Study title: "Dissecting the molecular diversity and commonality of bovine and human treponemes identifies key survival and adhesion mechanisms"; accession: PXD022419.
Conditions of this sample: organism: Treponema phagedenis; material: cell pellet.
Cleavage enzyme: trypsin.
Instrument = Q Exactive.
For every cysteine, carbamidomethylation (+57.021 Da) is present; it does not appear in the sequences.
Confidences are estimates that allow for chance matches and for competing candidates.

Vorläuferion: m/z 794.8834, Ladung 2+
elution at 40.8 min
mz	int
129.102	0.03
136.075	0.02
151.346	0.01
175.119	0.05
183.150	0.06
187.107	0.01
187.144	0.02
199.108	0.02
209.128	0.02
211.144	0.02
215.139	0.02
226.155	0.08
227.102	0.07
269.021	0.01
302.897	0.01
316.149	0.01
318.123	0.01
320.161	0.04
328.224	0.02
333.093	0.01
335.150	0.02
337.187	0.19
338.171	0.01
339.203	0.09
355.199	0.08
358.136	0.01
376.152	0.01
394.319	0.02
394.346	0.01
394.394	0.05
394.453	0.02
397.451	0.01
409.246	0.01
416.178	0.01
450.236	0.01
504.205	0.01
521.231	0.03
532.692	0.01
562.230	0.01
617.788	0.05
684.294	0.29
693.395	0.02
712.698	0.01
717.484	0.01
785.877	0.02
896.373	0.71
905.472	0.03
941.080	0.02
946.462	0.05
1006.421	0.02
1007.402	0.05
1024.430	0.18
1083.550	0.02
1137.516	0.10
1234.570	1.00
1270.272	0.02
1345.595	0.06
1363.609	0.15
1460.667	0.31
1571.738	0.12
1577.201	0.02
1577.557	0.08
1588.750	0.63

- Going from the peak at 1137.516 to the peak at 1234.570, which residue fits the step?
  The peaks are 97.054 apart, matching proline (P) with residue mass 97.053.

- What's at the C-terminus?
  Arginine (R)

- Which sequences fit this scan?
  KPEPIQPDYWCR
Conf.: firm

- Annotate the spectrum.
  136.075: imm Y
175.119: y1
183.150: internal-PI-CO
199.108: internal-PE-CO
209.128: b2-NH3
211.144: internal-PI
226.155: b2
227.102: internal-PE
318.123: y2-NH3
335.150: y2
337.187: b3-H2O
338.171: b3-NH3
339.203: internal-PIQ
355.199: b3
376.152: internal-PDY
504.205: y3-NH3
521.231: y3
562.230: internal-PDYW
617.788: y9++
684.294: y4
693.395: b6
785.877: p-H2O++
896.373: y6
905.472: b8
1006.421: y7-H2O
1007.402: y7-NH3
1024.430: y7
1137.516: y8
1234.570: y9
1345.595: y10-H2O
1363.609: y10
1460.667: y11
1588.750: p

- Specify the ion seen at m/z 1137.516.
  Assignment for m/z 1137.516: y8, i.e. the last 8 residues (IQPDYWCR), charge 1+.

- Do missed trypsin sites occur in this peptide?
  No, none.

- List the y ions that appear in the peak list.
  y1, y2, y3, y4, y6, y7, y8, y9, y10 and y11.

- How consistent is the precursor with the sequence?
  The expected m/z is 794.8825, making the error +1.2 ppm.